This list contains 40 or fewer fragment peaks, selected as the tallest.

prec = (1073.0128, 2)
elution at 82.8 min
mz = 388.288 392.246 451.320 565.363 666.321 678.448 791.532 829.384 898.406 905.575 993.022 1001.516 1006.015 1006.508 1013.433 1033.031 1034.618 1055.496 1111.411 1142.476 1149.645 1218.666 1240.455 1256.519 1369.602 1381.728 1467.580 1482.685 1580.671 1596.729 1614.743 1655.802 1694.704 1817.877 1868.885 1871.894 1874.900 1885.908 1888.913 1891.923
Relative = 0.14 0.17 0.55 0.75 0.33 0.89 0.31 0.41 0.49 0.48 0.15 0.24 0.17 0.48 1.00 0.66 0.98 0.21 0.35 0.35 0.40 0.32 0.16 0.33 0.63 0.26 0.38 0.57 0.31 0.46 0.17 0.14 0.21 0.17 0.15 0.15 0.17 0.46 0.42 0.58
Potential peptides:
* [TMTpro]-SC[Carbamidomethyl]NYS[Phospho]DENILNK[TMTpro] - 0.99
Modifications: a TMTpro tag on the N-terminus, carbamidomethylation on C2, phosphorylation on S5 and a TMTpro tag on K12; Chemical formula: C75[13C]14H144N19[15N]4O33PS; Error: +0.2 ppm; Backbone bonds with an ion: 10 of 11; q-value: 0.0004; Protein: AP2 domain transcription factor, putative (PF3D7_1107800, Q8IIS4); Protein positions: 885-896; Taxon: Plasmodium falciparum; Observed mass: 2144.011 Da
Explained peaks:
1013.433  b6-H3PO4
1034.618  y6
678.448  y3
565.363  y2
1369.602  b9-H3PO4
1482.685  b10-H3PO4
451.320  y1
898.406  b5-H3PO4
905.575  y5
1596.729  b11-H3PO4
829.384  b4
1149.645  y7
1467.580  b9
1111.411  b6
1142.476  b7-H3PO4
666.321  b3
1256.519  b8-H3PO4
1218.666  y8-H3PO4
791.532  y4
1580.671  b10
1381.728  y9-H3PO4
1694.704  b11
392.246  b1
1240.455  b7
1655.802  y11-H3PO4

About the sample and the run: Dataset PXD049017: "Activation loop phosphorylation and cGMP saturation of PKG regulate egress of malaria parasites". The sample material stems from Plasmodium falciparum 3D7. The sample was digested using trypsin. Instrument: Orbitrap Eclipse, CID.